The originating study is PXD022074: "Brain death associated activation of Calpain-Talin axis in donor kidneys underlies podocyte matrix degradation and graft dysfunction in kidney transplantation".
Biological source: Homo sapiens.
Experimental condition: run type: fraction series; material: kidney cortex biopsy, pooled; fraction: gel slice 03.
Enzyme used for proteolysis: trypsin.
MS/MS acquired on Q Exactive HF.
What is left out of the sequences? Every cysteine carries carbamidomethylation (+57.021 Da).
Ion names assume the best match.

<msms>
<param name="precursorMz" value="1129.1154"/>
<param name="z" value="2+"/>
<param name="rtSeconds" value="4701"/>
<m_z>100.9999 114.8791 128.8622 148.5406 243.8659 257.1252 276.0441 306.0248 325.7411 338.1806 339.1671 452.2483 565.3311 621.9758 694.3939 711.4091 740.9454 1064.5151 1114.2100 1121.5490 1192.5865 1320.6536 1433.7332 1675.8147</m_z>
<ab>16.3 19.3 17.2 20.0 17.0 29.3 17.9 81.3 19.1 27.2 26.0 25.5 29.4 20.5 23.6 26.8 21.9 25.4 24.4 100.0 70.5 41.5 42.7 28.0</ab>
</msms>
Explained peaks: 1121.5490 is y10, 1192.5865 is y11 +A, 1320.6536 is y12 +Q, 1433.7332 is y13 +L, 257.1252 is b2 +QQ, 711.4091 is b6, 338.1806 is b3-H2O, 339.1671 is b3-NH3, 452.2483 is b4-NH3, 565.3311 is b5-NH3
Peptide call: QQVLLELLQAGGIVQFEESR (probable, 90%)
Mods: none; Molecular formula: C100H165N27O32; Monoisotopic mass: 2256.2114 Da; Precursor error: +2.1 ppm; Explained intensity: 54%; Cleavages seen: 6 of 19; Protein match: Vacuolar protein sorting-associated protein 8 homolog (VPS8, Q8N3P4); Protein positions: 876-895; Species: Homo sapiens; Observed mass: 2256.216 Da; Residues whose order the peaks leave open: V3-E6, G11-R20